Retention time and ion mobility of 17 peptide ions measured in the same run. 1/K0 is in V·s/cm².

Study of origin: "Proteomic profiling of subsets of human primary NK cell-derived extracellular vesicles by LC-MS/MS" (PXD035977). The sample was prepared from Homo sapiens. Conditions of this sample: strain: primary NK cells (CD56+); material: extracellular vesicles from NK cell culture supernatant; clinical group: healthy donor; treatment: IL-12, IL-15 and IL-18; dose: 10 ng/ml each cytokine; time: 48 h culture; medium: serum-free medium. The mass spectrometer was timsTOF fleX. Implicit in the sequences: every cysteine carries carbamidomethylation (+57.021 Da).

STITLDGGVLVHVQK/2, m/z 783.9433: 27.0 min, 1/K0 1.125
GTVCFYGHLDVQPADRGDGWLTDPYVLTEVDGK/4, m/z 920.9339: 46.3 min, 1/K0 1.109
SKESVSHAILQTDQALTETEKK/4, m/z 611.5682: 19.1 min, 1/K0 0.940
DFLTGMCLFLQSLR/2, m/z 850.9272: 65.1 min, 1/K0 1.099
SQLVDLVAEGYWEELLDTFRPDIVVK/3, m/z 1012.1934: 64.6 min, 1/K0 1.161
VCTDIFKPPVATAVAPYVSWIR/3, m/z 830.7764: 51.5 min, 1/K0 1.135
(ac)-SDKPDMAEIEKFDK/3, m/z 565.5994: 24.0 min, 1/K0 0.864
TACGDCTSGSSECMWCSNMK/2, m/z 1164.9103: 19.5 min, 1/K0 1.199
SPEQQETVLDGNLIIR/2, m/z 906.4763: 33.3 min, 1/K0 1.128
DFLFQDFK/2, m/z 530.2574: 40.6 min, 1/K0 0.864
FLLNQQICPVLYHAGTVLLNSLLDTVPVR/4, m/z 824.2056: 65.3 min, 1/K0 1.079
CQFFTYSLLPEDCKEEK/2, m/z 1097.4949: 34.1 min, 1/K0 1.260
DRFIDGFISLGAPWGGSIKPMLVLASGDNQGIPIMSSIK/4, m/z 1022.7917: 60.7 min, 1/K0 1.219
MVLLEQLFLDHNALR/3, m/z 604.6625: 49.2 min, 1/K0 0.884
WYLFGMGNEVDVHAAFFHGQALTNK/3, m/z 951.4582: 46.1 min, 1/K0 1.193
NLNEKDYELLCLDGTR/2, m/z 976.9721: 28.7 min, 1/K0 1.169
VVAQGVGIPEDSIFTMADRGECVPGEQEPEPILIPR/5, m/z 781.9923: 49.8 min, 1/K0 1.073